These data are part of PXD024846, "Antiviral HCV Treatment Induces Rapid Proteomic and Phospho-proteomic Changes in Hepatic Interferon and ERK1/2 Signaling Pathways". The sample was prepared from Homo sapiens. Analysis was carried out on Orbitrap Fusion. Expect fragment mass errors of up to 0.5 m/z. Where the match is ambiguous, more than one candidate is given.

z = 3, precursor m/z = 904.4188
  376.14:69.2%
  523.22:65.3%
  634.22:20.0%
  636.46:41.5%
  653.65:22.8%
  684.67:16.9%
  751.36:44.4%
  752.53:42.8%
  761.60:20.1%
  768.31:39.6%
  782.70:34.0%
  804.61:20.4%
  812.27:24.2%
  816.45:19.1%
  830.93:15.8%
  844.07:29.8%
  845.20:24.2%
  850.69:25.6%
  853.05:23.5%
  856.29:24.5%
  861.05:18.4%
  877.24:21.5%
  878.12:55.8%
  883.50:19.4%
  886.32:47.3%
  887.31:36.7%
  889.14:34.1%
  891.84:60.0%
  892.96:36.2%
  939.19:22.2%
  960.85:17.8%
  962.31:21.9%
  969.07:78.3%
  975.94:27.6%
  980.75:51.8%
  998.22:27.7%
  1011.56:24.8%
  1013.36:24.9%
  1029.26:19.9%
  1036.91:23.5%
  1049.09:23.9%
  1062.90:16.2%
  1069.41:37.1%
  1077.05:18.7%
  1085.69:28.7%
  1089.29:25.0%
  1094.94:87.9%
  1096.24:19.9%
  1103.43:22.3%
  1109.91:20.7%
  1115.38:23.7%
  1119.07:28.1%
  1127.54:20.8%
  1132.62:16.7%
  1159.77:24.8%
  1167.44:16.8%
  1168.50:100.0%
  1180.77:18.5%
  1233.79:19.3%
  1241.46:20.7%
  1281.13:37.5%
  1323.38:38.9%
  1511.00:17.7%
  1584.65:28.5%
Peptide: (tmt)-GSGSS(ph)FEQSFNFNFDDLFK(tmt), 35%; else (tmt)-GSGS(ph)SFEQSFNFNFDDLFK(tmt), 30%; else (tmt)-GS(ph)GSSFEQSFNFNFDDLFK(tmt), 25%
From protein: DnaJ homolog subfamily B member 9 (DNAJB9, Q9UBS3)
Position in protein: 102-120
Organism: Homo sapiens
Observed mass: 2710.235 Da
Fragment matches (best match): y1 at 376.14, y2 at 523.22, y3 at 636.46, y4 at 751.36, y10²⁺ at 768.31, y11²⁺ at 812.27, b15²⁺ at 980.75, y6 at 1013.36, b8 at 1089.29, b17²⁺ at 1094.94, y7 at 1127.54, b18²⁺ at 1168.50, b10 at 1323.38, b12 at 1584.65